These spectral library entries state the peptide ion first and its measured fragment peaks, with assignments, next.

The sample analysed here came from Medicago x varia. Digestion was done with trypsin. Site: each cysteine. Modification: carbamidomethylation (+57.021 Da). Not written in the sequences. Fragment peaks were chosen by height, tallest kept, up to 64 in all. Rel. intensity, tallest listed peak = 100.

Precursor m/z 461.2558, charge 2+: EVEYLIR
m=102.0553;h=37 a1
m=104.0530;h=3
m=110.0714;h=4
m=120.0810;h=8
m=129.1022;h=6
m=130.0497;h=3
m=130.0860;h=2
m=136.0756;h=54 Imm-Y
m=138.0914;h=5
m=147.1134;h=5
m=155.1176;h=6
m=156.1015;h=5
m=157.1333;h=22
m=158.0919;h=6 y1-NH3
m=173.1287;h=7
m=175.1190;h=58 y1
m=183.1128;h=100
m=185.1289;h=4
m=199.1803;h=5 LI-CO internal
m=201.1233;h=72 a2
m=211.1075;h=28 b2-H2O
m=217.1373;h=3
m=227.1757;h=2 LI internal
m=229.1184;h=11 b2
m=232.1398;h=3
m=247.1075;h=12
m=249.1593;h=4 YL-CO internal
m=265.1178;h=5 EY-CO internal
m=271.1763;h=12 y2-NH3
m=275.1029;h=2 EY-H2O internal
m=277.1551;h=4 YL internal
m=288.2028;h=47 y2
m=293.1132;h=9 EY internal
m=310.1761;h=3
m=312.1544;h=3
m=340.1502;h=12 b3-H2O
m=358.1625;h=2 b3
m=361.1978;h=2
m=381.2161;h=3
m=384.2589;h=4 y3-NH3
m=388.1876;h=6 EYL-H2O internal
m=401.2869;h=64 y3
m=406.1979;h=4 EYL internal
m=457.2073;h=3
m=475.2207;h=3
m=503.2095;h=4 b4-H2O
m=537.3031;h=4
m=547.3246;h=4 y4-NH3
m=564.3502;h=77 y4
m=675.3818;h=32 y5-H2O
m=693.3924;h=93 y5
m=737.4241;h=8
m=738.4122;h=2
m=792.4601;h=3 y6
Confidence in the match: 0.99

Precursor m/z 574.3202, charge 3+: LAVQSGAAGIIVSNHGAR
m=101.0714;h=14 Imm-Q
m=117.1024;h=11
m=120.0811;h=12
m=129.1023;h=29
m=130.0862;h=9
m=136.0757;h=52
m=143.1177;h=14 AV-CO internal
m=147.1129;h=14
m=157.1336;h=35 a2
m=171.1127;h=10 AV internal
m=175.1189;h=15 y1
m=185.1286;h=69 b2
m=185.1649;h=16 IV-CO internal
m=211.1078;h=10
m=213.1598;h=10 IV internal
m=215.1386;h=11
m=216.0979;h=20 QS internal
m=228.1344;h=19 VQ internal
m=239.1756;h=9
m=240.1546;h=39
m=243.1319;h=7
m=265.1189;h=10
m=267.1365;h=9
m=269.1529;h=9
m=284.1957;h=16 b3
m=299.1356;h=8
m=303.1775;h=9 y3
m=326.1447;h=10
m=327.1284;h=11
m=344.1554;h=15 QSGA internal
m=398.1644;h=7
m=402.9065;h=12
m=420.9172;h=43
m=440.2362;h=11 y4
m=455.1875;h=15
m=457.2419;h=12
m=504.2512;h=10
m=514.9053;h=8
m=554.2769;h=12 y5
m=591.2838;h=14
m=596.3615;h=10
m=613.2766;h=11
m=641.3105;h=58 y6
m=662.3224;h=13
m=701.4487;h=15
m=710.3775;h=20 y15-H2O(2+)
m=740.3793;h=67 y7
m=742.3098;h=16
m=853.4629;h=100 y8
m=855.4395;h=7
m=862.4920;h=13
m=966.5450;h=13 y9
m=1023.5667;h=58 y10
m=1094.6085;h=35 y11
m=1309.7021;h=25 y14
m=1419.7399;h=16 y15-H2O
m=1420.7368;h=26 y15-NH3
m=1437.7550;h=13 y15
Confidence in the match: 0.99